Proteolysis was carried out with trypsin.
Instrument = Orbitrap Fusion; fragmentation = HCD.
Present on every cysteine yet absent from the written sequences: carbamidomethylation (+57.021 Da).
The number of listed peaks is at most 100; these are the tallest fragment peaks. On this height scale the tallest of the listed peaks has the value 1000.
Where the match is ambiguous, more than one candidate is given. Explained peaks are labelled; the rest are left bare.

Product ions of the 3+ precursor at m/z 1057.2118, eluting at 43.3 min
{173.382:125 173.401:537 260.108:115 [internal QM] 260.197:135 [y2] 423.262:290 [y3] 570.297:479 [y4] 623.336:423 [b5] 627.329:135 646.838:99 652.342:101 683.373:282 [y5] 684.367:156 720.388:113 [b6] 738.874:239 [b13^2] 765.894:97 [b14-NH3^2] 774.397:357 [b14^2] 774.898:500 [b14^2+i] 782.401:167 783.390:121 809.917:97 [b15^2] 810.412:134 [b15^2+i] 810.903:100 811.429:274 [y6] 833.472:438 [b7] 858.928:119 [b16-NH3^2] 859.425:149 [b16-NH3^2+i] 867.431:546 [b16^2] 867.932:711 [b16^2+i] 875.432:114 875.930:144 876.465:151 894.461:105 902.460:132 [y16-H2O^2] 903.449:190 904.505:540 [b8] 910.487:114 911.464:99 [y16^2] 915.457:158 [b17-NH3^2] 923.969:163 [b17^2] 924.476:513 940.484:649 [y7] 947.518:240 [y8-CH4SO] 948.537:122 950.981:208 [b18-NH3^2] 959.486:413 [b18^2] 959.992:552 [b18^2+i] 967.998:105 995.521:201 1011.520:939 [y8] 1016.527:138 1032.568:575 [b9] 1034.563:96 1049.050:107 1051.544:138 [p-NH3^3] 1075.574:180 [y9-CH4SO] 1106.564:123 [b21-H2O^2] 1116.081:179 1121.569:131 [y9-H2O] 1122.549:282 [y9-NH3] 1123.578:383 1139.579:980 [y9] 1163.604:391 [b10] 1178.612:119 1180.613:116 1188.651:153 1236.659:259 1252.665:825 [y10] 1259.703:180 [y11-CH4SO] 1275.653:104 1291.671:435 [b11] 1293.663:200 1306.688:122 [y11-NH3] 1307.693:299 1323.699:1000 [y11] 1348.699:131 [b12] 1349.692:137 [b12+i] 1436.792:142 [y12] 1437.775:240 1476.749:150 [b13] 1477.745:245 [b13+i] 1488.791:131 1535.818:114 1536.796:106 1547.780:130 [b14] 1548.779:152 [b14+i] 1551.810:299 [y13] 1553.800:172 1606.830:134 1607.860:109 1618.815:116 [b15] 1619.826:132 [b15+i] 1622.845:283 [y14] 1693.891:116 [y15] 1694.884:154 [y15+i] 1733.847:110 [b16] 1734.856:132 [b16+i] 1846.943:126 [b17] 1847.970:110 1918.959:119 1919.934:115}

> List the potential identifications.
ILMHQPLAQMQGQAADIAIQAEQIM(ox)YLK
Conf.: confident, 99%
Lower-ranked matches: none close

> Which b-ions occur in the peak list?
b5, b6, b7, b8, b9, b10, b11, b12, b13, b14, b15, b16, b17 and b18.

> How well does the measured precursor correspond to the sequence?
The calculated value is m/z 1057.2117, and the resulting error is +0.1 ppm.

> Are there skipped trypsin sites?
Missed cleavages: none.